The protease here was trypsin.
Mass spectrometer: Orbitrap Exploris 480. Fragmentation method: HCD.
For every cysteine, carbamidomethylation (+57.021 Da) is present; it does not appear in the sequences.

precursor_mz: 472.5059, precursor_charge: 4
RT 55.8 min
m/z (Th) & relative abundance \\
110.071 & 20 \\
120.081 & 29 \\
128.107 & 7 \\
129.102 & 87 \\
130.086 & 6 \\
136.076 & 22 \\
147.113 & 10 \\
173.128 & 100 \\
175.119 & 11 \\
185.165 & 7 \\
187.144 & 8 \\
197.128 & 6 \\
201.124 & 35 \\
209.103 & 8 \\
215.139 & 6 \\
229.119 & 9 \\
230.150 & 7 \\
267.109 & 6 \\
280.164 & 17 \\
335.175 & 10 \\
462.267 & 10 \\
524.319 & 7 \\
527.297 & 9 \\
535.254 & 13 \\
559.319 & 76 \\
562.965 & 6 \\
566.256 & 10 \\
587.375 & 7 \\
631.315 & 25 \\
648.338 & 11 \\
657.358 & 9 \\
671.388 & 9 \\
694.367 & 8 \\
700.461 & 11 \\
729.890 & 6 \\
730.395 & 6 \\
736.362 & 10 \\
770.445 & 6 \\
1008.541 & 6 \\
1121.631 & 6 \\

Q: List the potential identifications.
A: SIDIAHELGYTKPSISR 99%

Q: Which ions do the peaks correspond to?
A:
110.07: immonium H
136.08: immonium Y
173.13: a_2
175.12: y_1
201.12: b_2
209.10: internal-AH
229.12: internal-ID
230.15: internal-TK
267.11: internal-HE
280.16: y_5 2+
462.27: y_4
559.32: y_5
562.97: y_15 3+
694.37: y_12 2+
729.89: y_13 2+
730.40: y_13 2+ iso1
770.45: y_7-H2O
1008.54: y_9
1121.63: y_10

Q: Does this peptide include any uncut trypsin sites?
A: There are none.

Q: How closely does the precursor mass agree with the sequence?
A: The computed m/z is 472.5047; the error is therefore +2.5 ppm.

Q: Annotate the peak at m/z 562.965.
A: m/z 562.965 represents y_15 3+, namely the last 15 residues (DIAHELGYTKPSISR), charge 3+.